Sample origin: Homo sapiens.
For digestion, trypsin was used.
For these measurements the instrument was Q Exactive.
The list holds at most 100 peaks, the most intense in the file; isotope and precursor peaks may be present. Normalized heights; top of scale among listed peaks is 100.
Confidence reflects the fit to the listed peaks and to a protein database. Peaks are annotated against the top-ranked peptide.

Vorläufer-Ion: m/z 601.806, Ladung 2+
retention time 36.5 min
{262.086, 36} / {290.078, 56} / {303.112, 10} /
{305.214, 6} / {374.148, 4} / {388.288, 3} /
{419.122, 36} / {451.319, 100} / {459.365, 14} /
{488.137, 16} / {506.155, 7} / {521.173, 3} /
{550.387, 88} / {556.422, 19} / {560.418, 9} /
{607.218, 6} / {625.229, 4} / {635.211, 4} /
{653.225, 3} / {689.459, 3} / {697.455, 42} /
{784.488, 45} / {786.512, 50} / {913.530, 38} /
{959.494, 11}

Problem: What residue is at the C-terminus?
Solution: Lysine (K)

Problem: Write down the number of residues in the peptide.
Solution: Residues: 7.

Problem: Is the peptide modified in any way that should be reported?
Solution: Yes, the peptide has carbamidomethylation on C1 and a TMTpro tag on K7.

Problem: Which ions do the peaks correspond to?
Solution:
451.319 → y1
550.387 → y2
290.078 → b2
784.488 → y4
697.455 → y3
913.530 → y5
419.122 → b3
262.086 → a2
506.155 → b4
305.214 → tag ion
635.211 → b5-18
625.229 → a5
653.225 → b5

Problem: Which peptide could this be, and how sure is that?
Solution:
* C(cam)EESFVK(tmtpro) (0.99)

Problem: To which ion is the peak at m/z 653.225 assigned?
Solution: The signal at m/z 653.225 is annotated b5: the first 5 residues (CEESF), charge 1+.

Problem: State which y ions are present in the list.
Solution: y1, y2, y3, y4 and y5.

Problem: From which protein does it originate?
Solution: DENN domain-containing protein 1B (DENND1B, Q6P3S1), residues 356 to 362; the same sequence is also encoded elsewhere (other genes: 1).